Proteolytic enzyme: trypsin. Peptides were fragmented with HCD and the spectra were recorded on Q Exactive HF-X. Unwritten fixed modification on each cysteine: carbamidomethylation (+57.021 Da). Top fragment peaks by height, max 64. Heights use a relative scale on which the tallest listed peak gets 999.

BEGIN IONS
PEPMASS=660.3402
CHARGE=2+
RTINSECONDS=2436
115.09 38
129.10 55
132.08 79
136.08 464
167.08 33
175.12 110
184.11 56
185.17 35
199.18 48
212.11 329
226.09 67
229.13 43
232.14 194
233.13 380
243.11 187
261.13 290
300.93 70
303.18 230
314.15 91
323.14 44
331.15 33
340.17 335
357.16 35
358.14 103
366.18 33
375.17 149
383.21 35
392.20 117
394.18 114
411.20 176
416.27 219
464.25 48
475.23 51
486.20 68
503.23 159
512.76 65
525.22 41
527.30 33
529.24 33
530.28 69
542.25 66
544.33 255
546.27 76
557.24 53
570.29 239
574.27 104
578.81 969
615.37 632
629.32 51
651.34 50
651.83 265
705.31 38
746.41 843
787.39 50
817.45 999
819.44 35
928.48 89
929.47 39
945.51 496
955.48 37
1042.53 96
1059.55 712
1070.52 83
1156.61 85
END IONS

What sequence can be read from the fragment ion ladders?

At charge 2+, a precursor m/z of 660.3402 gives a neutral mass of 1318.666 Da.

y-ion ladder, read starting at the C-terminus, from H2O plus a proton (19.018):
y1 175.12: +156.10 = R
y2 232.14: +57.02 = G
y3 303.18: +71.04 = A
y4 416.27: +113.09 = L/I
y5 544.33: +128.06 = Q
y6 615.37: +71.04 = A
y7 746.41: +131.04 = M
y8 817.45: +71.04 = A
y9 945.51: +128.06 = Q
y10 1059.55: +114.04 = N
y11 1156.61: +97.06 = P
From the end of the y ladder to the whole peptide (MH+): 163.06 = Y

b series | from N-terminus | start H+ (1.007):
b2 261.13: +260.12 = a mass that would fit L/I + M(+15.99), or P + Y
b3 375.17: +114.04 = N
b4 503.23: +128.06 = Q
b5 574.27: +71.04 = A
b6 705.31: +131.04 = M

The matching peptide is YPNQAMAQLAGR; 1318.645 Da is its calculated mass. The ladders do not distinguish L from I.

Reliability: secure
Peak assignments: 136.08 is immonium Y; 175.12 is y1; 184.11 is int(PN-28); 212.11 is int(PN); 232.14 is y2; 233.13 is a2; 243.11 is int(NQ); 261.13 is b2; 303.18 is y3; 314.15 is int(NQA); 331.15 is int(QAM); 340.17 is int(PNQ); 357.16 is b3-18; 358.14 is b3-17; 375.17 is b3; 411.20 is int(PNQA); 416.27 is y4; 475.23 is a4; 486.20 is b4-17; 503.23 is b4; 527.30 is y5-17; 530.28 is y10^2; 542.25 is int(PNQAM); 544.33 is y5; 546.27 is a5; 557.24 is b5-17; 570.29 is y11-17^2; 574.27 is b5; 578.81 is y11^2; 615.37 is y6; 651.34 is parent-18^2; 651.83 is parent-17^2; 705.31 is b6; 746.41 is y7; 817.45 is y8; 928.48 is y9-17; 945.51 is y9; 1042.53 is y10-17; 1059.55 is y10; 1070.52 is b10-18; 1156.61 is y11